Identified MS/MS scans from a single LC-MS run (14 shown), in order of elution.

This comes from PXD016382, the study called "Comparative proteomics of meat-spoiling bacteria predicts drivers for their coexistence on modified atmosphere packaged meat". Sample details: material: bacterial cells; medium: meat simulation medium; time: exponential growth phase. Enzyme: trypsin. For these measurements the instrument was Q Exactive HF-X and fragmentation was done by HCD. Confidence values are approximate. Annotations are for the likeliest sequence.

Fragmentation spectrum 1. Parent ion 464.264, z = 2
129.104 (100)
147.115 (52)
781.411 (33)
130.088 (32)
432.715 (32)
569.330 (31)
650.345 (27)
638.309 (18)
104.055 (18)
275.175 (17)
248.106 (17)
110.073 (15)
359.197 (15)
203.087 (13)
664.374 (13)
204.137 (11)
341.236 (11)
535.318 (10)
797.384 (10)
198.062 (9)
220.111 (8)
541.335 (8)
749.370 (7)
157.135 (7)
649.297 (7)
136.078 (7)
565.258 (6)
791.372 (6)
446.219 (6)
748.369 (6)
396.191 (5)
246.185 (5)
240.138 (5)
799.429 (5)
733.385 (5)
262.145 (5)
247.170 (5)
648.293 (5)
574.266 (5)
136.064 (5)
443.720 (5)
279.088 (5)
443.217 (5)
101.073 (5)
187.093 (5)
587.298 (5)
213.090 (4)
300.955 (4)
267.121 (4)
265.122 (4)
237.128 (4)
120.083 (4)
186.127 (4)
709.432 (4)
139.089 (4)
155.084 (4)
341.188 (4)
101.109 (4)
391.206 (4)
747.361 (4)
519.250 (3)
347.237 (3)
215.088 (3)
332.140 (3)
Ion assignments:
* 101.11 = imm K
* 104.06 = imm M
* 129.10 = y(1)-18
* 130.09 = y(1)-17
* 147.12 = y(1)
* 157.14 = a(2)
* 262.15 = y(2)
* 341.19 = y(3)-18
* 341.24 = b(3)
* 359.20 = y(3)
* 391.21 = b(7)(2+)
* 541.34 = a(5)
* 569.33 = b(5)
* 587.30 = y(5)
* 781.41 = b(7)
Putative peptide: ALRPMPDK
P(correct): 0.95
Modified residues: none
Elemental formula: C40H70N12O11S

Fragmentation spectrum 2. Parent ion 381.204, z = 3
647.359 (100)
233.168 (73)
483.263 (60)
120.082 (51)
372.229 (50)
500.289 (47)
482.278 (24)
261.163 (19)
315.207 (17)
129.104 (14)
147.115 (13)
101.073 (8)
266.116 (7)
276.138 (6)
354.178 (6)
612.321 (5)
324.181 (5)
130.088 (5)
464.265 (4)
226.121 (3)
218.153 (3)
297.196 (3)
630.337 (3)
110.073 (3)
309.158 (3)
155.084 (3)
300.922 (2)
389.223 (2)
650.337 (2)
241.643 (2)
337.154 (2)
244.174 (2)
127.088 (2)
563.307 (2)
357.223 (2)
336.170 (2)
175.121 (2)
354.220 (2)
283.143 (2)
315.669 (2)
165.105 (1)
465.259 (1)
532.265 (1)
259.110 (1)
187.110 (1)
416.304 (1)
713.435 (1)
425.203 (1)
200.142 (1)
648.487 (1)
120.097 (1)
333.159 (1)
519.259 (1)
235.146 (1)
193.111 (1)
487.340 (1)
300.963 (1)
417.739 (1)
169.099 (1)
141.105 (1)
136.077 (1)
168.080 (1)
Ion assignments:
* 110.07 = imm H
* 129.10 = y(1)-18
* 130.09 = y(1)-17
* 147.12 = y(1)
* 200.14 = y(3)-17(2+)
* 244.17 = y(4)(2+)
* 416.30 = y(3)
* 425.20 = b(4)
* 487.34 = y(4)
Putative peptide: HMGVDDALRK
P(correct): 0.90
Modified residues: none
Elemental formula: C47H80N16O15S

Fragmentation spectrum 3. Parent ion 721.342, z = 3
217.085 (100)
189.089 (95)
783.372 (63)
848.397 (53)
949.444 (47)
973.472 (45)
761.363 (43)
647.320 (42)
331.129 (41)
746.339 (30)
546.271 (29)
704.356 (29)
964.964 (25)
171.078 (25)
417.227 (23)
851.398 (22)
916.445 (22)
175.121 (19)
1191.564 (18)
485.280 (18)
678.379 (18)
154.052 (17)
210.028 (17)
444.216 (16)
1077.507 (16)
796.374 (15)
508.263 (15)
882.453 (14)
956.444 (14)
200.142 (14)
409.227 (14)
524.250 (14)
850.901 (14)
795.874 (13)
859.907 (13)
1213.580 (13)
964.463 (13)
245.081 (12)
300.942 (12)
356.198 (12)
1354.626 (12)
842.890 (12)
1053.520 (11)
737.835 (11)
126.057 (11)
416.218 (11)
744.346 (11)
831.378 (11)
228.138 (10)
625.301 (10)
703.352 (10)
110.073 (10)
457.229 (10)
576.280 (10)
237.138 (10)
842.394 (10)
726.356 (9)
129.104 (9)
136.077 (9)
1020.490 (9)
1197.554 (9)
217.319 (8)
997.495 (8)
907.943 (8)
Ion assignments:
* 110.07 = imm H
* 136.08 = imm Y
* 175.12 = y(1)
* 189.09 = a(2)
* 200.14 = internal NL-28
* 217.09 = b(2)
* 228.14 = internal NL
* 237.14 = internal VH
* 331.13 = b(3)
* 356.20 = internal NLQ
* 416.22 = a(4)
* 417.23 = y(3)
* 444.22 = b(4)
* 546.27 = y(4)
* 647.32 = y(5)
* 737.84 = y(13)-17(2+)
* 746.34 = y(13)(2+)
* 761.36 = y(6)
* 795.87 = y(14)(2+)
* 796.37 = y(14)(2+) 13C
* 831.38 = y(7)-17
* 848.40 = y(7)
* 850.90 = y(15)-18(2+)
* 851.40 = y(15)-17(2+)
* 859.91 = y(15)(2+)
* 907.94 = y(16)-17(2+)
* 916.45 = y(16)(2+)
* 949.44 = y(8)
* 964.46 = y(17)-18(2+)
* 964.96 = y(17)-17(2+)
* 973.47 = y(17)(2+)
* 1020.49 = y(9)
* 1077.51 = y(10)
* 1213.58 = b(11)
* 1354.63 = y(12)
Putative peptide: SENLQVHYNGATSNTENQR
P(correct): 0.99
Modified residues: none
Elemental formula: C87H136N30O35

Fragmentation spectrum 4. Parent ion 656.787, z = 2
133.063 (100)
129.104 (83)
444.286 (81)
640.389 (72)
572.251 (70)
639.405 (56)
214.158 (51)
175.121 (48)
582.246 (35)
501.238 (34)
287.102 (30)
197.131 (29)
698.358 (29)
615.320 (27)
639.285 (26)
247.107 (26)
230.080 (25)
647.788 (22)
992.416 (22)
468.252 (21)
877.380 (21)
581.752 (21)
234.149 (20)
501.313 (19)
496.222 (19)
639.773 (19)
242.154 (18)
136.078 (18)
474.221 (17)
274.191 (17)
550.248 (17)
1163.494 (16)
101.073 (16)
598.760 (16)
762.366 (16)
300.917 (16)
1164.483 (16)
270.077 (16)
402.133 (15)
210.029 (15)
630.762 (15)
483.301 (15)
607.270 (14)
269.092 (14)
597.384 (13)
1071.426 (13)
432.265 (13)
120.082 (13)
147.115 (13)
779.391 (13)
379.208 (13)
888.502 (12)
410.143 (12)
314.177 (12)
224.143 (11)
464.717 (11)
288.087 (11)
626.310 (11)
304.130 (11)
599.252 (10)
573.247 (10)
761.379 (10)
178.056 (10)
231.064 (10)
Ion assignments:
* 101.07 = a(1)
* 120.08 = imm F
* 133.06 = y(1)
* 214.16 = a(2)
* 224.14 = b(2)-18
* 230.08 = y(2)-17
* 242.15 = b(2)
* 247.11 = y(2)
* 287.10 = y(3)-17
* 288.09 = internal DDG
* 304.13 = y(3)
* 402.13 = y(4)-17
* 410.14 = internal DFM(ox)
* 468.25 = b(4)-17
* 496.22 = b(8)-18(2+)
* 581.75 = b(10)-18(2+)
* 582.25 = b(10)-17(2+)
* 615.32 = b(5)-17
* 647.79 = p-18(2+)
* 761.38 = b(6)-18
* 762.37 = b(6)-17
* 779.39 = b(6)
* 877.38 = b(7)-17
* 992.42 = b(8)-17
* 1071.43 = y(9)
* 1163.49 = b(10)-17
Putative peptide: QLKDFM(ox)DDGNN
P(correct): 0.99
Modified residues: oxidation on M6
Elemental formula: C53H81N15O22S

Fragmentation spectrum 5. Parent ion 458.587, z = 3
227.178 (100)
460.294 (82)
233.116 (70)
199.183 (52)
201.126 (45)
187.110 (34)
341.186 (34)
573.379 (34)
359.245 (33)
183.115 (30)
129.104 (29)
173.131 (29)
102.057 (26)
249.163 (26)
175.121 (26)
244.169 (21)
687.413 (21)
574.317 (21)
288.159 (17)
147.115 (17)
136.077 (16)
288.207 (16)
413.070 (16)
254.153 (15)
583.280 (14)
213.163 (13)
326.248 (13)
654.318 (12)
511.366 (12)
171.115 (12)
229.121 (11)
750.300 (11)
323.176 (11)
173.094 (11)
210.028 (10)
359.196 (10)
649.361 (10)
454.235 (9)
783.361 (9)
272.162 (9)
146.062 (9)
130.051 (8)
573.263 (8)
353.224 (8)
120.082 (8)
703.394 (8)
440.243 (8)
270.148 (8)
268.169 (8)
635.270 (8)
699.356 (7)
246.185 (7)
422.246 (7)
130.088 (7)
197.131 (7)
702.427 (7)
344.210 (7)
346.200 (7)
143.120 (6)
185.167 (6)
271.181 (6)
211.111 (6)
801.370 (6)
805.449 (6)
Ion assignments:
* 102.06 = a(1)
* 175.12 = y(1)
* 201.13 = a(2)
* 211.11 = b(2)-18
* 229.12 = b(2)
* 271.18 = y(2)-17
* 288.21 = y(2)
* 359.25 = y(3)
* 454.24 = b(4)-18
* 460.29 = y(4)
* 573.38 = y(5)
* 583.28 = b(5)-18
* 654.32 = b(6)-18
* 702.43 = y(6)
* 783.36 = b(7)-18
* 801.37 = b(7)
Putative peptide: EVKDEAELTALR
P(correct): 0.99
Modified residues: none
Elemental formula: C58H100N16O22

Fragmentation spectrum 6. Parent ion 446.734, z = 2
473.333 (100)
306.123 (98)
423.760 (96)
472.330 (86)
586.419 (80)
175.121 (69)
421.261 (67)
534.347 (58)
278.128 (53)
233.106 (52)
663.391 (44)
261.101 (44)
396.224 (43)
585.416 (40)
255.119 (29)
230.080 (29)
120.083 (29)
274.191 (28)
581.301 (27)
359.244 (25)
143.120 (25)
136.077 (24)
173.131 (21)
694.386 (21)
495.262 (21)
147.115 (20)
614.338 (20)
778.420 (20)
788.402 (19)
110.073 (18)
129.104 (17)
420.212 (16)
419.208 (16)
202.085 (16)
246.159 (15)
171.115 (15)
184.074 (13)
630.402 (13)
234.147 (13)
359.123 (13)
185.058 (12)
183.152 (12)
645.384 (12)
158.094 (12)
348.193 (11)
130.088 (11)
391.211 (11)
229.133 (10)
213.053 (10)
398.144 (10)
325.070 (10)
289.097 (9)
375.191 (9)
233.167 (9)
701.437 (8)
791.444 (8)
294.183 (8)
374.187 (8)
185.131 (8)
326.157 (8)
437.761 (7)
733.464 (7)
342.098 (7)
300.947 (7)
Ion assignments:
* 120.08 = imm F
* 158.09 = y(1)-17
* 175.12 = y(1)
* 202.09 = a(2)
* 213.05 = b(2)-17
* 230.08 = b(2)
* 274.19 = y(2)
* 342.10 = b(3)-17
* 359.12 = b(3)
* 421.26 = y(3)
* 534.35 = y(4)
* 645.38 = y(5)-18
* 663.39 = y(5)
* 778.42 = y(6)
Putative peptide: NDELFVR
P(correct): 0.99
Modified residues: none
Elemental formula: C39H61N11O13

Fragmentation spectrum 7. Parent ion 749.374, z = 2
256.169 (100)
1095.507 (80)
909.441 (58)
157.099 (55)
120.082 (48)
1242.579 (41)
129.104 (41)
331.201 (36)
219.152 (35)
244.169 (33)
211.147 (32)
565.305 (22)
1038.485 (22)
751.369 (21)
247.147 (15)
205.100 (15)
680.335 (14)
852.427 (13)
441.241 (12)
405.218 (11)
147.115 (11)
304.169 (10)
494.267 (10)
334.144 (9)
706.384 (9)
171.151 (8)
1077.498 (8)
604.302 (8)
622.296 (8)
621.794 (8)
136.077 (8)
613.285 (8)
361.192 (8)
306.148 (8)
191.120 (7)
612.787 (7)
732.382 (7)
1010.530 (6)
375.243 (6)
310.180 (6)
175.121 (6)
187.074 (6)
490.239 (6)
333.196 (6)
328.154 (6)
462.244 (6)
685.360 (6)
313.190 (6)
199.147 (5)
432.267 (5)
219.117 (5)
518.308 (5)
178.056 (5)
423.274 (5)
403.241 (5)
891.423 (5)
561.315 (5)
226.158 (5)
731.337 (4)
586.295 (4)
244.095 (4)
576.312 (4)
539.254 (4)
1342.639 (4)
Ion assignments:
* 120.08 = imm F
* 129.10 = a(2)
* 136.08 = imm Y
* 147.12 = y(1)
* 157.10 = b(2)
* 171.15 = internal VV-28
* 187.07 = internal GE
* 199.15 = internal VV
* 205.10 = internal FG
* 219.15 = internal VF-28
* 226.16 = y(2)-18
* 244.10 = internal GEG
* 244.17 = y(2)
* 247.15 = internal VF
* 256.17 = b(3)
* 304.17 = internal VFG
* 313.19 = y(3)-18
* 331.20 = y(3)
* 334.14 = internal FGE
* 375.24 = a(4)
* 403.24 = b(4)
* 494.27 = y(4)
* 539.25 = y(11)-18(2+)
* 565.31 = y(5)
* 612.79 = y(12)-18(2+)
* 613.29 = y(12)-17(2+)
* 621.79 = y(12)(2+)
* 622.30 = y(12)(2+) 13C
* 680.34 = y(6)
* 751.37 = y(7)
* 852.43 = y(8)
* 909.44 = y(9)
* 1038.49 = y(10)
* 1077.50 = y(11)-18
* 1095.51 = y(11)
* 1242.58 = y(12)
Putative peptide: GVVFGEGTADAYSPK
P(correct): 0.99
Modified residues: none
Elemental formula: C67H100N16O23

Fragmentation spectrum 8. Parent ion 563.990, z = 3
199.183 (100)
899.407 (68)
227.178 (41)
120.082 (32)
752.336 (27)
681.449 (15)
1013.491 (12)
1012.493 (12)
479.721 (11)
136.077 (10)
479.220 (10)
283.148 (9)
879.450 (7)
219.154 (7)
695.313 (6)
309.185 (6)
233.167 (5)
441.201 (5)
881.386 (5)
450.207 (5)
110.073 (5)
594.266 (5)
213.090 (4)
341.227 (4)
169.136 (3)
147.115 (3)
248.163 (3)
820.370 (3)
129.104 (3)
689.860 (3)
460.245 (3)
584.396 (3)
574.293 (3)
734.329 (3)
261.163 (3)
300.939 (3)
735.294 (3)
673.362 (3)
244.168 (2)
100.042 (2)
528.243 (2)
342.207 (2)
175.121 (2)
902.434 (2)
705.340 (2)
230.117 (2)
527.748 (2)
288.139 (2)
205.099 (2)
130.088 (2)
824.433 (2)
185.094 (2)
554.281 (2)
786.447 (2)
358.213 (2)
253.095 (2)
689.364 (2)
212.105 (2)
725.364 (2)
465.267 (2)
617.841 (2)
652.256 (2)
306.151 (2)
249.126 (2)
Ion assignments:
* 120.08 = imm F
* 175.12 = y(1)
* 212.11 = b(2)-18
* 213.09 = b(2)-17
* 230.12 = b(2)
* 341.23 = y(6)(2+)
* 465.27 = y(8)(2+)
* 584.40 = y(5)
* 617.84 = y(11)(2+)
* 673.36 = b(6)-17
* 681.45 = y(6)
Putative peptide: QTLLFSATM(ox)PPAIKR
P(correct): 0.90
Modified residues: oxidation on M9
Elemental formula: C76H128N20O21S

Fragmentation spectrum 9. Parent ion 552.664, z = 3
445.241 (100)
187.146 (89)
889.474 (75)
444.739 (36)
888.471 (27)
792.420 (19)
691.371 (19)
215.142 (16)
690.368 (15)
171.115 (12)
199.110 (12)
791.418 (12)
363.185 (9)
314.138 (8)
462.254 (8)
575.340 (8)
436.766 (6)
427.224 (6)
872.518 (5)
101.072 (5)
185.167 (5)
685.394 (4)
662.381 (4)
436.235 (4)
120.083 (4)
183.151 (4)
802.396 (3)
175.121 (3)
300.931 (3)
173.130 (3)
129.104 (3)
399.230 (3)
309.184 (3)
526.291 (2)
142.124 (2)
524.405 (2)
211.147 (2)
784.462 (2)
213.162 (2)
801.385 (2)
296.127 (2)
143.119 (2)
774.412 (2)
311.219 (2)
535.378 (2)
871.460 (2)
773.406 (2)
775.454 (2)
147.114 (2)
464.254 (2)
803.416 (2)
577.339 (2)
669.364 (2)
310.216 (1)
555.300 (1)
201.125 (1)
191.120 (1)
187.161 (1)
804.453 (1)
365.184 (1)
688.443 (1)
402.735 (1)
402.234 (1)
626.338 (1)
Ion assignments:
* 129.10 = y(1)-18
* 147.11 = y(1)
* 215.14 = y(4)-17(2+)
* 436.77 = y(8)(2+)
* 575.34 = y(5)
* 662.38 = y(6)
* 685.39 = b(7)
* 775.45 = y(7)
* 784.46 = b(8)
* 872.52 = y(8)
Putative peptide: KIAESVGVPLSEISVK
P(correct): 0.90
Modified residues: none
Elemental formula: C74H130N18O24
Likely interfering peptide: TIPTDLVGMR (2+), giving y(1) 175.12, y(3) 363.19, y(4) 462.25, y(6) 690.37, y(7) 791.42, y(8) 888.47

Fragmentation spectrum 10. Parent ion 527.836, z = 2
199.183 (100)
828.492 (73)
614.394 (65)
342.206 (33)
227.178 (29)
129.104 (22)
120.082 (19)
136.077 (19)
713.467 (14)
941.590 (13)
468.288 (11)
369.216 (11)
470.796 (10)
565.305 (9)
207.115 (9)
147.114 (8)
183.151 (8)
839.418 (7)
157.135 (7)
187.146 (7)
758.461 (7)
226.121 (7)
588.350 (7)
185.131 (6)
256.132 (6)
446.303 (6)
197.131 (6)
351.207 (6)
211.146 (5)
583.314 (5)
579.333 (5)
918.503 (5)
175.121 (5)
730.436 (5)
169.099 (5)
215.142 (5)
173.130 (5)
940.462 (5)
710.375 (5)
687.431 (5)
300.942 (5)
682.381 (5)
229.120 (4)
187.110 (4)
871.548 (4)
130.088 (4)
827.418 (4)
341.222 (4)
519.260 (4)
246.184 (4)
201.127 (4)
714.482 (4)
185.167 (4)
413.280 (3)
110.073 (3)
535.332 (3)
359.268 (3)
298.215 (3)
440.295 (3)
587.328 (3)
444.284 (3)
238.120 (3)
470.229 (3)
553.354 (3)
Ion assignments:
* 129.10 = y(1)-18
* 130.09 = y(1)-17
* 147.11 = y(1)
* 169.10 = internal PA
* 173.13 = internal SL-28
* 197.13 = internal VP
* 199.18 = a(2)
* 201.13 = internal SL
* 227.18 = b(2)
* 229.12 = internal ID
* 238.12 = internal PAS-18
* 246.18 = y(2)
* 256.13 = internal PAS
* 342.21 = b(3)
* 359.27 = y(3)
* 369.22 = internal PASL
* 446.30 = y(4)
* 468.29 = internal PASLV
* 614.39 = y(6)
* 713.47 = y(7)
* 828.49 = y(8)
Putative peptide: IIDVPASLVK
P(correct): 0.99
Modified residues: none
Elemental formula: C49H87N11O14
Likely interfering peptide: LTEMSLGFR (2+), giving y(1) 175.12, b(2) 215.14, y(5) 579.33, y(6) 710.38, y(7) 839.42, y(8) 940.46

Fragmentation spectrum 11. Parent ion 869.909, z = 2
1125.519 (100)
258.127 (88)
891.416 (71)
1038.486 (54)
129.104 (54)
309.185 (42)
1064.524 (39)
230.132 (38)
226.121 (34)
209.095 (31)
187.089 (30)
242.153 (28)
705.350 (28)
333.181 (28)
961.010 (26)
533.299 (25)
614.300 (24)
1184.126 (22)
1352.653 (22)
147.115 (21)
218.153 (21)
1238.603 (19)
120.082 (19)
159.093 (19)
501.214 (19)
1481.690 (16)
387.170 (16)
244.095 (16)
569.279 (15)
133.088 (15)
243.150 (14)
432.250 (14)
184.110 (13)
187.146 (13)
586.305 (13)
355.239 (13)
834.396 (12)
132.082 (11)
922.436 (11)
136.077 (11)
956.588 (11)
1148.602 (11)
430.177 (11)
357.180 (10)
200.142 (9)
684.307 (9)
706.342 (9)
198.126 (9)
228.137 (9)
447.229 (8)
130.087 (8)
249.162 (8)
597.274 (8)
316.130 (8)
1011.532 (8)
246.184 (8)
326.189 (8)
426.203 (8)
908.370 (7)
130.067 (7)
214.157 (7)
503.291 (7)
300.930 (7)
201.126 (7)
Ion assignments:
* 120.08 = imm F
* 129.10 = y(1)-18
* 130.09 = y(1)-17
* 147.12 = y(1)
* 159.09 = imm W
* 200.14 = y(2)-18
* 201.13 = y(2)-17
* 218.15 = y(2)
* 228.14 = internal NL
* 230.13 = a(2)
* 244.10 = internal EN
* 258.13 = b(2)
* 316.13 = internal WE
* 333.18 = y(3)
* 357.18 = internal ENL
* 387.17 = b(3)
* 430.18 = internal WEN
* 432.25 = y(4)
* 501.21 = b(4)
* 533.30 = y(5)
* 586.31 = a(5)
* 597.27 = b(5)-17
* 614.30 = b(5)
* 684.31 = b(6)-17
* 705.35 = y(7)
* 834.40 = y(8)
* 891.42 = y(9)
* 1038.49 = y(10)
* 1125.52 = y(11)
* 1238.60 = y(12)
* 1352.65 = y(13)
* 1481.69 = y(14)
Putative peptide: AWENLSFGEGDTVDAK
P(correct): 0.99
Modified residues: none
Elemental formula: C76H111N19O28

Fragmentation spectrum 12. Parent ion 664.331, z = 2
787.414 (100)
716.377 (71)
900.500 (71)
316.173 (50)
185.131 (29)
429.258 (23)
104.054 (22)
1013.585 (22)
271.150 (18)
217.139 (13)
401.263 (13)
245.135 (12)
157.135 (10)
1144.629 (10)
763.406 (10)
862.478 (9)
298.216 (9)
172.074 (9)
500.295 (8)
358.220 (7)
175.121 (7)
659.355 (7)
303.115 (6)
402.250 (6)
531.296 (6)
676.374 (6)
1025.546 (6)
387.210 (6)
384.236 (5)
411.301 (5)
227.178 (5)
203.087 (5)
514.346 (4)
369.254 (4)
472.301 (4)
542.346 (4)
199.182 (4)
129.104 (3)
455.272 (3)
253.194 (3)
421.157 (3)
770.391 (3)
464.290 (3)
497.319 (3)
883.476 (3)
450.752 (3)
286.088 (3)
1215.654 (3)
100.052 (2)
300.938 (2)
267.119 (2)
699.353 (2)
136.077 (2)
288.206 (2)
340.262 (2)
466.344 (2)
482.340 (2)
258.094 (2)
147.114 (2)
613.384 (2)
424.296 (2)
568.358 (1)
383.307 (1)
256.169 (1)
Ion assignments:
* 104.05 = imm M
* 129.10 = y(1)-18
* 136.08 = imm Y
* 147.11 = y(1)
* 172.07 = b(2)
* 286.09 = b(3)-17
* 303.12 = b(3)
* 464.29 = y(4)
* 676.37 = y(6)
* 763.41 = y(7)
* 862.48 = y(8)
* 1025.55 = y(9)
Putative peptide: GNMYVSPDGFLK
P(correct): 0.90
Modified residues: none
Elemental formula: C60H90N14O18S
Likely interfering peptide: LAMLLAGQENIR (2+), giving y(1) 175.12, b(2) 185.13, y(2) 288.21, b(3) 316.17, y(3) 402.25, b(4) 429.26, y(4) 531.30, b(5) 542.35, b(6) 613.38, y(5) 659.36, y(6) 716.38, y(7) 787.41, y(8) 900.50, y(9) 1013.59, y(10) 1144.63

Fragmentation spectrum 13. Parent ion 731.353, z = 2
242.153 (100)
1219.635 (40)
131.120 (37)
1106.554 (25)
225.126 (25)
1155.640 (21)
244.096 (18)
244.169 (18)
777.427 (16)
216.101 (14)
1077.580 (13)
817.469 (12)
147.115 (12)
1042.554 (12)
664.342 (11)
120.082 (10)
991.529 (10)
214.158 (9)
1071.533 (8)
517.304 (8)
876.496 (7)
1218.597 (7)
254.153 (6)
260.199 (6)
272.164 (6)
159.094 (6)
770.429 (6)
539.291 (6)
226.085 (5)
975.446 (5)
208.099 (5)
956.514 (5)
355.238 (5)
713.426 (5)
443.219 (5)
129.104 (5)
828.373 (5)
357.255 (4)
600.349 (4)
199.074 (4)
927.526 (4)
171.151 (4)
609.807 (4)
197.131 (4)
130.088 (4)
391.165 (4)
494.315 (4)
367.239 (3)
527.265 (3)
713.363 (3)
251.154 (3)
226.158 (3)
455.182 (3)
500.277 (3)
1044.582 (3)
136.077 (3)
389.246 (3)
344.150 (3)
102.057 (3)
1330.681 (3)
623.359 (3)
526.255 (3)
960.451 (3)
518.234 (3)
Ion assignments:
* 102.06 = imm E
* 120.08 = imm F
* 129.10 = y(1)-18
* 130.09 = y(1)-17
* 147.12 = y(1)
* 159.09 = imm W
* 216.10 = a(2)
* 226.09 = b(2)-18
* 226.16 = y(2)-18
* 244.10 = b(2)
* 244.17 = y(2)
* 357.26 = y(3)
* 391.17 = b(3)
* 494.32 = y(4)
* 527.27 = y(8)-18(2+)
* 609.81 = y(9)(2+)
* 623.36 = y(5)
* 770.43 = y(6)
* 956.51 = y(7)
* 1071.53 = y(8)
Putative peptide: NEFDWFEHLPK
P(correct): 0.99
Modified residues: none
Elemental formula: C70H92N16O19
Likely interfering peptide: LQIDDVLM(ox)QELK (2+), giving b(2) 242.15, y(2) 260.20, b(3) 355.24, y(3) 389.25, y(4) 517.30, y(5) 664.34, y(6) 777.43, y(7) 876.50, y(8) 991.53, y(9) 1106.55, y(10) 1219.64

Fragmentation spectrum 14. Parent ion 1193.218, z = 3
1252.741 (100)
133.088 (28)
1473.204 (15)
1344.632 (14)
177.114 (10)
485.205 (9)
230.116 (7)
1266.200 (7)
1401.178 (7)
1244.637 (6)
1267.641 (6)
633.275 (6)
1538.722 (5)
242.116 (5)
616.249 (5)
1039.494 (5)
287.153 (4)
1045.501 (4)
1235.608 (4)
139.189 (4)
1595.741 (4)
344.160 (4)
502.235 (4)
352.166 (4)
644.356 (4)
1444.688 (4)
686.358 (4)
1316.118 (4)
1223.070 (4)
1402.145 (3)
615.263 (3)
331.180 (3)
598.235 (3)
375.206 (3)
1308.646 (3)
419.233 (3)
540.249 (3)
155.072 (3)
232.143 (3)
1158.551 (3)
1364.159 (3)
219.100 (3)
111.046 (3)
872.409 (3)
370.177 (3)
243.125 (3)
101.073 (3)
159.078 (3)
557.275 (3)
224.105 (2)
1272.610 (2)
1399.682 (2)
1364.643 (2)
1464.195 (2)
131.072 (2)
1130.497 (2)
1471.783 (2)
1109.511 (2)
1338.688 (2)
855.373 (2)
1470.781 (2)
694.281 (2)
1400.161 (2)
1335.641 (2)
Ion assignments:
* 101.07 = imm Q
* 159.08 = b(2)
* 219.10 = y(2)
* 242.12 = b(3)-18
* 344.16 = internal TQN
* 352.17 = internal VHD
* 370.18 = b(4)-18
* 485.21 = b(5)-17
* 502.24 = b(5)
* 615.26 = b(6)-18
* 616.25 = b(6)-17
* 633.28 = b(6)
* 694.28 = y(6)
* 872.41 = b(9)-18
* 1130.50 = y(10)
* 1158.55 = y(20)(2+)
* 1223.07 = y(21)(2+)
* 1272.61 = y(22)(2+)
* 1316.12 = y(23)(2+)
* 1335.64 = y(24)-18(2+)
* 1344.63 = y(24)(2+)
* 1401.18 = y(25)(2+)
* 1444.69 = y(26)(2+)
* 1464.20 = y(27)-18(2+)
* 1473.20 = y(27)(2+)
* 1538.72 = y(28)(2+)
* 1595.74 = y(29)(2+)
Putative peptide: GTTQNMGSLGSVEVMNQTEIDRVHDAISEQMAE
P(correct): 0.90
Modified residues: none
Elemental formula: C144H237N43O57S3